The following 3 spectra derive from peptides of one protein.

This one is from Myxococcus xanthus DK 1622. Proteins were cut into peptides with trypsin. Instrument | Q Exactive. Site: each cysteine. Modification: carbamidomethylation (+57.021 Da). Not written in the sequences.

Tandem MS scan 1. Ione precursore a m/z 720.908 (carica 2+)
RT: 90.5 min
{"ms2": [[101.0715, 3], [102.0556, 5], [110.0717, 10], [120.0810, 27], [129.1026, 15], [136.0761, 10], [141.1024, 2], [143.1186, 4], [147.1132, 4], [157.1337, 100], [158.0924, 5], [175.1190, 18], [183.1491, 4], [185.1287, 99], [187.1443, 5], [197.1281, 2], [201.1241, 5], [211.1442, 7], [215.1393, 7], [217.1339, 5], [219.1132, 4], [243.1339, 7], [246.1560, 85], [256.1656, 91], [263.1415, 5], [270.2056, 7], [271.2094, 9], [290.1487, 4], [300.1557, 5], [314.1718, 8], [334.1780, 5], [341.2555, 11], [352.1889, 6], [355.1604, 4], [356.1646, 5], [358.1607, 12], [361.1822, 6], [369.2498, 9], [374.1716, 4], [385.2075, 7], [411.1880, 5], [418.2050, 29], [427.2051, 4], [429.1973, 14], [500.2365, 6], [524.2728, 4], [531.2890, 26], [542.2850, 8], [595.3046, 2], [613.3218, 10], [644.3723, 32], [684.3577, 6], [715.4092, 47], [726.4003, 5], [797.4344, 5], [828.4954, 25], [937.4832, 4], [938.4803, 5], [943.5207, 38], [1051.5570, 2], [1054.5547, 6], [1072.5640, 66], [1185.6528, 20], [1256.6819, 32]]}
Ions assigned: {"y1": 175.1190, "y2": 246.1560, "y3": 361.1822, "y4": 418.2050, "y5": 531.2890, "y6": 644.3723, "y7": 715.4092, "y8": 828.4954, "y9": 943.5207, "y10": 1072.5640, "y11": 1185.6528, "y12": 1256.6819, "b2": 185.1287, "b3": 256.1656, "b4": 369.2498, "b6": 613.3218, "b7": 726.4003, "b8": 797.4344, "y1-NH3": 158.0924, "y10-H2O": 1054.5547, "b6-H2O": 595.3046, "a2": 157.1337, "a4": 341.2555, "internal IE-CO": 215.1393, "internal IE": 243.1339, "internal DLA": 300.1557, "internal AIE": 314.1718, "internal IED": 358.1607, "internal AIED": 429.1973, "E immonium": 102.0556}
Sequence: AIAIEDLALLGDAR
Match probability: 99%

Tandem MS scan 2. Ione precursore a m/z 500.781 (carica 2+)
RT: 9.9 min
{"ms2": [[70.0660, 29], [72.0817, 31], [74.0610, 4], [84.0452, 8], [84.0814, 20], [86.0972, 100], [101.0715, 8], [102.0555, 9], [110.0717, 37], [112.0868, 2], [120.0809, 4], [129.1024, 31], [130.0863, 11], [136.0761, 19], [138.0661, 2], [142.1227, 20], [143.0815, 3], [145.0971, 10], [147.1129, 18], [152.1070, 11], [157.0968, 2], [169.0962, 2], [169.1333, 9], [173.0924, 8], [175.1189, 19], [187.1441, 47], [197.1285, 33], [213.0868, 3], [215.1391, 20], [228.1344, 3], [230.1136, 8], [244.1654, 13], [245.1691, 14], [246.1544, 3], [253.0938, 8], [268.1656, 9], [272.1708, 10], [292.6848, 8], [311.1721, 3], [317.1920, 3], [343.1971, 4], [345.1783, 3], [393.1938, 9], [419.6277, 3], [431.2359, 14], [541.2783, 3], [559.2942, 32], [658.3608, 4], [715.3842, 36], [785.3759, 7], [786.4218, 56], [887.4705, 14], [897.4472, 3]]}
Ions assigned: {"y1": 175.1189, "y2": 246.1544, "y3": 317.1920, "y4": 431.2359, "y5": 559.2942, "y6": 658.3608, "y7": 715.3842, "y8": 786.4218, "y9": 887.4705, "b2": 215.1391, "b4": 343.1971, "b2-H2O": 197.1285, "b3-H2O": 268.1656, "a2": 187.1441, "internal GV-CO": 129.1024, "internal AA": 143.0815, "internal TA-CO": 145.0971, "internal GV": 157.0968, "internal TA": 173.0924, "internal VQ": 228.1344, "internal TAG": 230.1136, "V immonium": 72.0817, "T immonium": 74.0610, "Q-NH3 immonium": 84.0452, "L/I immonium": 86.0972, "Q immonium": 101.0715, "R-NH3 immonium": 112.0868}
Sequence: LTAGVQNAAR
Match probability: 99%

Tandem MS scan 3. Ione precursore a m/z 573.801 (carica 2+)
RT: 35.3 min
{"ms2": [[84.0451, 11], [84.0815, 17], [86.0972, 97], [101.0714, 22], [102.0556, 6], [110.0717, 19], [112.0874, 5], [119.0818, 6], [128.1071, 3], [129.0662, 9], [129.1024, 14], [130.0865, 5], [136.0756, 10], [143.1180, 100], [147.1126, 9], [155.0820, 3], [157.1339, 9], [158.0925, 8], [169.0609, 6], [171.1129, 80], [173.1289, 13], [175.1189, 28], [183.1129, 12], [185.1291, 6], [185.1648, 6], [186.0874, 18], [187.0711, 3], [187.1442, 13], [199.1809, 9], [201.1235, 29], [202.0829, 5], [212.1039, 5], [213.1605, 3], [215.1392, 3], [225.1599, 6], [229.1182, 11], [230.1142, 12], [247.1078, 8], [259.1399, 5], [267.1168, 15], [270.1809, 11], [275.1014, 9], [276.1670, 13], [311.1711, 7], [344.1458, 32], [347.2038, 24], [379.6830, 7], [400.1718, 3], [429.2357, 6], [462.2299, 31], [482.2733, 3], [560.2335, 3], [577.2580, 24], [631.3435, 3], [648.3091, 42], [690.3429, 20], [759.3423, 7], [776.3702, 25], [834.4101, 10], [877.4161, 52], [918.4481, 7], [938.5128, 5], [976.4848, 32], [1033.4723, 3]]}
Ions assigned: {"y1": 175.1189, "y2": 276.1670, "y3": 347.2038, "y4": 462.2299, "y5": 648.3091, "y6": 776.3702, "y7": 877.4161, "y8": 976.4848, "b2": 171.1129, "b3": 270.1809, "y1-NH3": 158.0925, "y2-NH3": 259.1399, "y6-NH3": 759.3423, "y6-H2O++": 379.6830, "a2": 143.1180, "internal VT-CO": 173.1289, "internal VT-H2O": 183.1129, "internal DA": 187.0711, "internal VT": 201.1235, "internal TQ-H2O": 212.1039, "internal TQ": 230.1142, "Q-NH3 immonium": 84.0451, "Q immonium": 101.0714, "R-NH3 immonium": 112.0874}
Sequence: AVVTQWDATR
Match probability: 99%

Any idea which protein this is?
FruC protein (MXAN_3113, Q1D7Q7).

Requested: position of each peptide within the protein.
AIAIEDLALLGDAR (31-44), LTAGVQNAAR (122-131), AVVTQWDATR (132-141).

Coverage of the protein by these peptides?
Out of 142 residues, 34; that is 24%.